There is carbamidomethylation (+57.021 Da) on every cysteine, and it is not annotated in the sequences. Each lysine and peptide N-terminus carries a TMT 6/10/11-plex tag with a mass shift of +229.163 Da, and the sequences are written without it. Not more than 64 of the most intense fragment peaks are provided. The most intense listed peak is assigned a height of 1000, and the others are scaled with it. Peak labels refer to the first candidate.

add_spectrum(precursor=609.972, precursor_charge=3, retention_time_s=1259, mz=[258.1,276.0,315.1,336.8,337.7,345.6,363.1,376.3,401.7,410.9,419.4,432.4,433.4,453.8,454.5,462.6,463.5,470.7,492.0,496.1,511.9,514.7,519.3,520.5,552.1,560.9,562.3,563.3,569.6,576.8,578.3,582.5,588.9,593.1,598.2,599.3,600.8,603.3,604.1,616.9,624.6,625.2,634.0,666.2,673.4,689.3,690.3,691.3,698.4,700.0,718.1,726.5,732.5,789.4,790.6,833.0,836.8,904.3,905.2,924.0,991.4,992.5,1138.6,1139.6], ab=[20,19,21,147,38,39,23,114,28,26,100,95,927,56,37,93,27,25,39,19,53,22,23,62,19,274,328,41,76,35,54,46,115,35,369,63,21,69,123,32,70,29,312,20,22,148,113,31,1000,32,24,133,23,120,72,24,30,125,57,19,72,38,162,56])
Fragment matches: 376.3 is y1 +K | 433.4 is y2 +G | 562.3 is y3 +E | 419.4 is y5++ +M[+15.9949]Q | 462.6 is y6++ +S | 520.5 is y7++ +D | 603.3 is b3 +IEM | 789.4 is b4 +W | 904.3 is b5 +D | 991.4 is b6 +S | 1138.6 is b7 +M[+15.9949] | 634.0 is b8++ +Q | 698.4 is b9++ +E | 673.4 is y4-NH3 | 560.9 is b7-H2O++ | 689.3 is b9-H2O++ | 604.1 is precursor-H2O+++ | 563.3 is y3 M+1 | 790.6 is b4 M+1 | 905.2 is b5 M+1 | 992.5 is b6 M+1 | 1139.6 is b7 M+1
Best match: IEMWDSM[+15.9949]QEGK
Estimated confidence: very strong
Chemical formula: C73[13C]8H128N16[15N]2O25S2; Monoisotopic mass: 1826.8949 Da; Share of listed intensity explained: 67%; Bond coverage: 8 of 10; Protein: Selenoprotein S (SELENOS, Q9BQE4); Protein positions: 116-126; Neutral mass: 1826.894 Da

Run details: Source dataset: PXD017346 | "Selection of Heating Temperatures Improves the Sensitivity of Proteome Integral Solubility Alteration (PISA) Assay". Material from Homo sapiens was analysed. Sample conditions: material: cell line lysate. Protease used: trypsin. Instrument and fragmentation method: Orbitrap Fusion, CID. Fragment tolerance: 0.5 m/z.